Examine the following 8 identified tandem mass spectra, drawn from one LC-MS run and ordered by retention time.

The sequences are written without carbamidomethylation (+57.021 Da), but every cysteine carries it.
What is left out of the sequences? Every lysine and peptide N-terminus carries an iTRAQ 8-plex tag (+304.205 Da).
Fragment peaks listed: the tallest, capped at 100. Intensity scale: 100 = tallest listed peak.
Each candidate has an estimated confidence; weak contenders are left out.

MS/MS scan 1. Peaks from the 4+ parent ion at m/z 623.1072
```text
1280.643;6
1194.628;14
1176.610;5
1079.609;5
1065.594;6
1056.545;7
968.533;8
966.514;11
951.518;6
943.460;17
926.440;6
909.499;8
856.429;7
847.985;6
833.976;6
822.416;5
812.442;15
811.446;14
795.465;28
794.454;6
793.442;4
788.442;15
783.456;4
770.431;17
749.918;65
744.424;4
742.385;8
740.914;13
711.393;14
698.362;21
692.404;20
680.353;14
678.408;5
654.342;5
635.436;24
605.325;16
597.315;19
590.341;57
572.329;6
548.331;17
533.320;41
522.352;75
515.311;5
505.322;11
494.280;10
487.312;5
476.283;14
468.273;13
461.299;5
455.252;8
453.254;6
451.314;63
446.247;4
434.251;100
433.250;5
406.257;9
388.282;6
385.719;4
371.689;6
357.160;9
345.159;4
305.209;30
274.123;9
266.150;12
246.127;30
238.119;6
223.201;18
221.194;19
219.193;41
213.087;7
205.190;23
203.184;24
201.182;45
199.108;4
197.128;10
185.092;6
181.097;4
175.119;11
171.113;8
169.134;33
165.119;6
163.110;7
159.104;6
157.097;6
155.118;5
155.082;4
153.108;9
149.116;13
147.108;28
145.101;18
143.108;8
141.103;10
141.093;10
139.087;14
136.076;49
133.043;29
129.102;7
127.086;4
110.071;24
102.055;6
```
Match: EVGPTYKDPVCLAK
Certainty: 0.99
Fragment ions: 102.06 = imm E | 133.04 = imm C(cam) | 136.08 = imm Y | 305.21 = cleaved tag | 345.16 = internal CLA | 357.16 = internal PVC | 406.26 = a1 | 434.25 = b1 | 451.31 = y1 | 505.32 = a2 | 515.31 = b2-H2O | 522.35 = y2 | 533.32 = b2 | 572.33 = b3-H2O | 590.34 = b3 | 635.44 = y3 | 692.40 = b7++ | 711.39 = internal YKD | 740.91 = b8-H2O++ | 749.92 = b8++ | 770.43 = b5-H2O | 788.44 = b5 | 795.47 = y4 | 812.44 = internal TYKD | 847.99 = b10++ | 909.50 = internal PTYKD

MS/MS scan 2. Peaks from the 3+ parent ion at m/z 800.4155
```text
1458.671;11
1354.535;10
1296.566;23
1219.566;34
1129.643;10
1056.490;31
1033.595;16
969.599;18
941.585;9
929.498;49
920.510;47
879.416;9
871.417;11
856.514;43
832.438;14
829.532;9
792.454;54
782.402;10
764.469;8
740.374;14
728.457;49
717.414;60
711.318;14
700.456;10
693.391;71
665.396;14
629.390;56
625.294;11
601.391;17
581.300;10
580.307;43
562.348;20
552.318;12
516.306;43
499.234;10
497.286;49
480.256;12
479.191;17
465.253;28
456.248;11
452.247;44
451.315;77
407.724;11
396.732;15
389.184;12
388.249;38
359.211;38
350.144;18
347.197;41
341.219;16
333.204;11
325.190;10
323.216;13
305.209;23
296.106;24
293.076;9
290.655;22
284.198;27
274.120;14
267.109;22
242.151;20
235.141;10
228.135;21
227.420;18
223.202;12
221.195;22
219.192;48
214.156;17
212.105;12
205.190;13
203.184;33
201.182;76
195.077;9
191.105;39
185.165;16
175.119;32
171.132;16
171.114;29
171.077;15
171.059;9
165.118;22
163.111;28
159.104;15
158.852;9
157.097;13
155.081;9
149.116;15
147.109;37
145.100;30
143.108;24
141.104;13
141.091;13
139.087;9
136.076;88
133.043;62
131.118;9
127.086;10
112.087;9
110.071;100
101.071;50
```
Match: M[Oxidation]QLVQLCYNPDHEK
Certainty: 0.99
Fragment ions: 101.07 = imm Q | 110.07 = imm H | 133.04 = imm C(cam) | 136.08 = imm Y | 305.21 = cleaved tag | 341.22 = internal QLV | 350.14 = internal PDH | 359.21 = y3++ | 407.72 = y4-H2O++ | 451.32 = y1 | 452.25 = b1 | 456.25 = y5-H2O++ | 465.25 = y5++ | 516.31 = b2-CH4SO | 552.32 = a2 | 562.35 = y2-H2O | 580.31 = b2 | 629.39 = b3-CH4SO | 665.40 = a3 | 693.39 = b3 | 717.41 = y3 | 728.46 = b4-CH4SO | 792.45 = b4 | 832.44 = y4 | 856.51 = b5-CH4SO | 920.51 = b5 | 929.50 = y5 | 969.60 = b6-CH4SO | 1033.60 = b6

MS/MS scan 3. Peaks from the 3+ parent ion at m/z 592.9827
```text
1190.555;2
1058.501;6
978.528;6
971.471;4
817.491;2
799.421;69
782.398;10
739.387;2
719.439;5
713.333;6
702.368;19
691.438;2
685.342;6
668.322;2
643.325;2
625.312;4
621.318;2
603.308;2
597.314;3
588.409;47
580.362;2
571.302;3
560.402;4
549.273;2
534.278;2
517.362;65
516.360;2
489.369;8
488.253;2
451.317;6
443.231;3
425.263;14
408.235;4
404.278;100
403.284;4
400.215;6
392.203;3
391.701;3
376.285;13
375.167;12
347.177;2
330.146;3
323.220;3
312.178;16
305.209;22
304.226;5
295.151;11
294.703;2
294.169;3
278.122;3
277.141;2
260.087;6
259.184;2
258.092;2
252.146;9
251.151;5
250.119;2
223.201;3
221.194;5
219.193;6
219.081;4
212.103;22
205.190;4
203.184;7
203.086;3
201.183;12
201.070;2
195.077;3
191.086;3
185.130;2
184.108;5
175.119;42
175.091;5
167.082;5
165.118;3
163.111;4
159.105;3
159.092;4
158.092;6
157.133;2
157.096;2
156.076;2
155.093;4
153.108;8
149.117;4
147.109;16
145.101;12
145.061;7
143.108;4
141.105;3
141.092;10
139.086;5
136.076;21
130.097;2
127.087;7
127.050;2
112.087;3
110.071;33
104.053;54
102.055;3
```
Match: VLAMSGDPNYLHR
Certainty: 0.99
Fragment ions: 104.05 = imm M | 110.07 = imm H | 112.09 = imm R-NH3 | 127.05 = internal SG-H2O | 136.08 = imm Y | 145.06 = internal SG | 157.13 = internal LA-CO | 158.09 = y1-NH3 | 175.09 = internal AM-CO | 175.12 = y1 | 184.11 = internal PN-CO | 185.13 = internal LA | 191.09 = internal MS-CO | 201.07 = internal MS-H2O | 203.09 = internal AM | 212.10 = internal PN | 219.08 = internal MS | 251.15 = internal LH | 260.09 = internal SGD | 294.17 = y2-H2O | 295.15 = y2-NH3 | 312.18 = y2 | 375.17 = internal PNY | 376.29 = a1 | 391.70 = y6-NH3++ | 400.22 = y6++ | 404.28 = b1 | 408.24 = y3-NH3 | 425.26 = y3 | 488.25 = internal PNYL | 489.37 = a2 | 517.36 = b2 | 560.40 = a3 | 571.30 = y4-NH3 | 625.31 = internal PNYLH | 685.34 = y5-NH3 | 702.37 = y5 | 719.44 = b4 | 782.40 = y6-NH3 | 799.42 = y6 | 971.47 = y8 | 978.53 = b7 | 1058.50 = y9

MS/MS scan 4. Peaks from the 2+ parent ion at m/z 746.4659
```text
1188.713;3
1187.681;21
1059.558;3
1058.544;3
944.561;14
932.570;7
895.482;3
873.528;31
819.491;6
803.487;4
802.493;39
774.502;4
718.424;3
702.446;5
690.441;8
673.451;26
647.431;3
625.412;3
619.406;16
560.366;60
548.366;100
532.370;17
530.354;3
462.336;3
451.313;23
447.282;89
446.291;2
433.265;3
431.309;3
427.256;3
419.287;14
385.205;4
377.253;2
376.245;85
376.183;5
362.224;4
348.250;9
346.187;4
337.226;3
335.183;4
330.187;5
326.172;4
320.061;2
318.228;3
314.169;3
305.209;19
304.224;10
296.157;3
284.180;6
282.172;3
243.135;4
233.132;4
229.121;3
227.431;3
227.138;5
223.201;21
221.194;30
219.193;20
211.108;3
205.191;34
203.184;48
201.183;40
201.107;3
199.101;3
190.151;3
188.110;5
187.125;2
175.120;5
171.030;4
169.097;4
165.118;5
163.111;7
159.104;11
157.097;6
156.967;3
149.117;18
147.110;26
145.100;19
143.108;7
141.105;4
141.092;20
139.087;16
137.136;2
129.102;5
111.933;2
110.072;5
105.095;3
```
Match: AAILEAAPK
Certainty: 0.99
Fragment ions: 169.10 = internal AP | 296.16 = internal LEA-H2O | 305.21 = cleaved tag | 314.17 = internal LEA | 348.25 = a1 | 376.25 = b1 | 385.21 = internal LEAA | 419.29 = a2 | 447.28 = b2 | 451.31 = y1 | 530.35 = y2-H2O | 532.37 = a3 | 548.37 = y2 | 560.37 = b3 | 619.41 = y3 | 673.45 = b4 | 690.44 = y4 | 774.50 = a5 | 802.49 = b5 | 819.49 = y5 | 873.53 = b6 | 932.57 = y6 | 944.56 = b7

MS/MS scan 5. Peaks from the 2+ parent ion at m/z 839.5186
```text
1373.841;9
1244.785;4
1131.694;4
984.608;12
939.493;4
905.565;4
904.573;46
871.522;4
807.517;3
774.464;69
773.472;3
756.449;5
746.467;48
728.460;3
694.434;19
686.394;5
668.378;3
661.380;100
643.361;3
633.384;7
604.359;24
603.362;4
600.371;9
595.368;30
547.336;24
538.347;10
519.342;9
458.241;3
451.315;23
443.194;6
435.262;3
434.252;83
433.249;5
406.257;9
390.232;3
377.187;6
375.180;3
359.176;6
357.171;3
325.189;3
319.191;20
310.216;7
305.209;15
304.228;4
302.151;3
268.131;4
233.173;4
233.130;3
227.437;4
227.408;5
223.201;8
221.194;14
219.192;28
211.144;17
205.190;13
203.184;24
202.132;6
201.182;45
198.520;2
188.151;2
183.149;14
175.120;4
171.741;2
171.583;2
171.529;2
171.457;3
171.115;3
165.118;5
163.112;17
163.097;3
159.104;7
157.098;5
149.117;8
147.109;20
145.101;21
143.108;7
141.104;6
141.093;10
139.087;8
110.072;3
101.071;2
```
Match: ELGGIPIVGSK
Certainty: 0.99
Fragment ions: 183.15 = internal IP-CO | 211.14 = internal IP | 305.21 = cleaved tag | 406.26 = a1 | 434.25 = b1 | 451.32 = y1 | 519.34 = a2 | 538.35 = y2 | 547.34 = b2 | 595.37 = y3 | 604.36 = b3 | 633.38 = a4 | 643.36 = b4-H2O | 661.38 = b4 | 694.43 = y4 | 746.47 = a5 | 756.45 = b5-H2O | 774.46 = b5 | 807.52 = y5 | 871.52 = b6 | 904.57 = y6 | 984.61 = b7 | 1131.69 = y9 | 1244.79 = y10

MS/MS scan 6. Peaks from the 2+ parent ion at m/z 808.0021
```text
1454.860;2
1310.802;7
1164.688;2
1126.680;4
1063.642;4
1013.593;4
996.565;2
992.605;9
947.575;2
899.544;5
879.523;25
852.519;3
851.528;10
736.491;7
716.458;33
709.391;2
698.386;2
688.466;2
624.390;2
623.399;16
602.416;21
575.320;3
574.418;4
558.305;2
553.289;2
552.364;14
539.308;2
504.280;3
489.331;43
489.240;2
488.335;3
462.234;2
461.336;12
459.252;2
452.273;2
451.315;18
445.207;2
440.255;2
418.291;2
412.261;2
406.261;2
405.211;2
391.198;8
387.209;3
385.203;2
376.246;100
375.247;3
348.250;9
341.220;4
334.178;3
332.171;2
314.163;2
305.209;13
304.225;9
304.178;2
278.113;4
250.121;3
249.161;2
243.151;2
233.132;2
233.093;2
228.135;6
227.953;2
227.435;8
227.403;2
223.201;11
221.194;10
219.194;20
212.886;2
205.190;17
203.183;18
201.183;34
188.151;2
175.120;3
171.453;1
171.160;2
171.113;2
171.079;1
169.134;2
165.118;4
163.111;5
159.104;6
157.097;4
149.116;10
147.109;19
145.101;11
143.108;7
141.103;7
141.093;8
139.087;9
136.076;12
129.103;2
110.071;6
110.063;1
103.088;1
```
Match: AILNYIATK
Certainty: 0.99
Fragment ions: 136.08 = imm Y | 228.14 = internal LN | 278.11 = internal NY | 305.21 = cleaved tag | 348.25 = a1 | 376.25 = b1 | 391.20 = internal LNY | 451.32 = y1 | 461.34 = a2 | 462.23 = internal NYIA | 489.33 = b2 | 504.28 = internal ILNY | 552.36 = y2 | 574.42 = a3 | 602.42 = b3 | 623.40 = y3 | 688.47 = a4 | 716.46 = b4 | 736.49 = y4 | 851.53 = a5 | 879.52 = b5 | 899.54 = y5 | 992.61 = b6 | 996.57 = y6-NH3 | 1013.59 = y6 | 1063.64 = b7 | 1126.68 = y7 | 1164.69 = b8

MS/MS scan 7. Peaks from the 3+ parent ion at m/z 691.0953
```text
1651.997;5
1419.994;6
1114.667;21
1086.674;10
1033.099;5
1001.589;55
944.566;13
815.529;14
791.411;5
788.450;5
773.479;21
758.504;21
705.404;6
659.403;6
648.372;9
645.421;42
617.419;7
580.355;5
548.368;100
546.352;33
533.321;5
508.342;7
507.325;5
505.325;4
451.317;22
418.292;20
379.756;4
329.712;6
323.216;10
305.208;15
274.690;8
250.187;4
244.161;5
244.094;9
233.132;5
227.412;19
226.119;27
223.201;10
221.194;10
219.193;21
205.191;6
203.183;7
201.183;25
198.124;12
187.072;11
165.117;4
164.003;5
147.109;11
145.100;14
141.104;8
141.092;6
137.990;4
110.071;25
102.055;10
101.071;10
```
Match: LQVLGEGLLAPQPK
Certainty: 0.99
Fragment ions: 101.07 = imm Q | 102.06 = imm E | 187.07 = internal GE | 198.12 = internal PQ-CO | 226.12 = internal PQ | 274.69 = y2++ | 305.21 = cleaved tag | 418.29 = b1 | 451.32 = y1 | 546.35 = b2 | 548.37 = y2 | 617.42 = a3 | 645.42 = b3 | 659.40 = y3-NH3 | 758.50 = b4 | 773.48 = y4 | 815.53 = b5 | 944.57 = b6 | 1001.59 = b7 | 1086.67 = a8 | 1114.67 = b8

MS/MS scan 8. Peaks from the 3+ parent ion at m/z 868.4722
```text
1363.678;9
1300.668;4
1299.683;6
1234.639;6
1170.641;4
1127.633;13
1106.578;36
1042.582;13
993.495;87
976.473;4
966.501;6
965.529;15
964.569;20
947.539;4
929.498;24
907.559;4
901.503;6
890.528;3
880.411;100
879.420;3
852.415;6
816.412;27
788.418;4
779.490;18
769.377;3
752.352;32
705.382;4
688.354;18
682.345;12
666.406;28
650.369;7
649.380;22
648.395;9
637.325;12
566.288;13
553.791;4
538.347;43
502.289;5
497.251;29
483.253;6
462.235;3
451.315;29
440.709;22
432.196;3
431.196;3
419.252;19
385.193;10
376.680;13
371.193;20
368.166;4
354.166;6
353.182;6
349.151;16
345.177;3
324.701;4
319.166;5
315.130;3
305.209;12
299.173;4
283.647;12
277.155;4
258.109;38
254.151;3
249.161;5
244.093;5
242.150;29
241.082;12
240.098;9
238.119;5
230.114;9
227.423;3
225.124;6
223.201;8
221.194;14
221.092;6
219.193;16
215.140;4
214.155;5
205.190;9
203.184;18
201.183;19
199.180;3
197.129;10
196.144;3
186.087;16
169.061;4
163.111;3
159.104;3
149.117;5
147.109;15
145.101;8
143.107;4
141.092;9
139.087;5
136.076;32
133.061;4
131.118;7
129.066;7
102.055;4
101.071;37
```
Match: NM[Oxidation]ADQIIQEIYGQIQSK
Certainty: 0.99
Fragment ions: 101.07 = imm Q | 102.06 = imm E | 136.08 = imm Y | 186.09 = internal GQ | 214.16 = internal QI-CO | 221.09 = internal YG | 230.11 = internal QE-CO | 240.10 = internal QE-H2O | 242.15 = internal QI | 244.09 = internal DQ | 249.16 = internal IY-CO | 258.11 = internal QE | 277.16 = internal IY | 299.17 = internal GQI | 315.13 = internal ADQ | 324.70 = y3-H2O++ | 349.15 = internal YGQ | 353.18 = internal IQE-H2O | 371.19 = internal IQE | 419.25 = b1 | 451.32 = y1 | 462.24 = internal IYGQ | 502.29 = b2-CH4SO | 538.35 = y2 | 566.29 = b2 | 637.33 = b3 | 648.40 = y3-H2O | 649.38 = y3-NH3 | 666.41 = y3 | 688.35 = b4-CH4SO | 752.35 = b4 | 779.49 = y4 | 816.41 = b5-CH4SO | 852.42 = a5 | 880.41 = b5 | 890.53 = y5-NH3 | 929.50 = b6-CH4SO | 947.54 = y6-NH3 | 964.57 = y6 | 976.47 = b6-NH3 | 993.50 = b6 | 1042.58 = b7-CH4SO | 1106.58 = b7 | 1127.63 = y7 | 1170.64 = b8-CH4SO | 1234.64 = b8 | 1299.68 = b9-CH4SO | 1363.68 = b9

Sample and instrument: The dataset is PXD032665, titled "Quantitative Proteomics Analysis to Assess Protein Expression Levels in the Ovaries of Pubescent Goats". The sample originates from Capra hircus. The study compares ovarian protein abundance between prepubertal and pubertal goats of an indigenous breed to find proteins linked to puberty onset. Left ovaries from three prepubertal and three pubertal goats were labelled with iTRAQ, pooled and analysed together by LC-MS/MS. Experimental condition: strain: Anhui white goat; material: ovary; itraq mix: prepubertal and pubertal ovaries. Cleaved with trypsin. The mass spectrometer used for acquisition was Q Exactive HF.